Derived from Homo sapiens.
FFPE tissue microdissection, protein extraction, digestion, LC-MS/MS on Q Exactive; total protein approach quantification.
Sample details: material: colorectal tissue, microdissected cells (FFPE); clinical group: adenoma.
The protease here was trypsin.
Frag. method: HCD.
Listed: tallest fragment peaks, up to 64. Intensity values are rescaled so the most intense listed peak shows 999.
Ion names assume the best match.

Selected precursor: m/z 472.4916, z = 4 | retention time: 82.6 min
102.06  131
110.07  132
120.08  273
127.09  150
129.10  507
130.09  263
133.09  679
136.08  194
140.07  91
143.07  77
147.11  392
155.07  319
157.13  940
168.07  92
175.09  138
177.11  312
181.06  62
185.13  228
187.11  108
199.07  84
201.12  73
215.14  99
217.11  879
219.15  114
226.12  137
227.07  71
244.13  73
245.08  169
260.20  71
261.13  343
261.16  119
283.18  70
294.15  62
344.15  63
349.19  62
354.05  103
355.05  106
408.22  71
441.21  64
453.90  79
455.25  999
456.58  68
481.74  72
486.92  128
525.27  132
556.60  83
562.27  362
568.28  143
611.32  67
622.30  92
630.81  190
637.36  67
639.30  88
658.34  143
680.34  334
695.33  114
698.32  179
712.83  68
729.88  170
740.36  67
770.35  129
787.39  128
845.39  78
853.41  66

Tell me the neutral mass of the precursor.
It is 1885.937 Da, since (m/z − 1.00728) × 4 gives that value.

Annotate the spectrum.
157.13	a2
129.10	y1-H2O
147.11	y1
680.34	y12++
120.08	imm. F
130.09	y1-NH3
185.13	b2
630.81	y11++
729.88	y13++
568.28	y15+++
110.07	imm. H
525.27	y14+++
102.06	imm. E
486.92	y13+++
787.39	y14++
261.16	y2
695.33	y6
622.30	y11-NH3++
453.90	y12+++
244.13	y2-NH3
408.22	y3
740.36	b14++
344.15	internal-EDV

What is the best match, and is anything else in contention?
ALEDVVQRSGHGTEFNK, secure, 99%

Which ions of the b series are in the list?
b2 and b14.